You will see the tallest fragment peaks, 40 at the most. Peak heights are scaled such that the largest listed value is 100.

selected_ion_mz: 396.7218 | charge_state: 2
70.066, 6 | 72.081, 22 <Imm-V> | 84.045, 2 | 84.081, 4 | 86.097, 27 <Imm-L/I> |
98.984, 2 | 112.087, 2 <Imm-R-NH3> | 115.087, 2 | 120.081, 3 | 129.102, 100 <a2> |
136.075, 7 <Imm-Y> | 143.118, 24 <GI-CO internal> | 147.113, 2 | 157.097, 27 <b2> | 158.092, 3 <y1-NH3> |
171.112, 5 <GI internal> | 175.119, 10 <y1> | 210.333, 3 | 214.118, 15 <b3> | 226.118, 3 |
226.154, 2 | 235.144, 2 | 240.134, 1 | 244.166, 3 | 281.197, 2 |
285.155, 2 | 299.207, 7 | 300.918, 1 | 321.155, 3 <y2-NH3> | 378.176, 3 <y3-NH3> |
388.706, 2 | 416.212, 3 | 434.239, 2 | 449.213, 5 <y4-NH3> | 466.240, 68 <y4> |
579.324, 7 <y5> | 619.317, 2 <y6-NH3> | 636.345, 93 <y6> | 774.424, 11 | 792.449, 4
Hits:
  GVGIAGYR	0.99
PTMs: none
Monoisotopic mass: 791.4290 Da
Mass error: +0.1 ppm
Share of listed intensity explained: 86%
Source protein: NADH-quinone oxidoreductase subunit I (nuoI, A0A060HFL4)
Species: Nitrososphaera viennensis
Observed mass: 791.429 Da

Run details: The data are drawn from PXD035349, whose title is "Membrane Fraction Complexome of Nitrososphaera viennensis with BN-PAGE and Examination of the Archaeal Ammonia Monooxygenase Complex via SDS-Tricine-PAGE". Species: Nitrososphaera viennensis EN76. Recorded for this sample: strain: EN76; material: membrane fraction; medium: freshwater medium with ammonium chloride and pyruvate; setting: continuous bioreactor culture; extract: n-dodecyl-beta-D-maltoside solubilised membrane proteins, gel bands. Digestion enzyme: trypsin. The measurements were made on Q Exactive HF. The peak lists were processed by MaxQuant, which moves fragments of known charge to their 1+ m/z.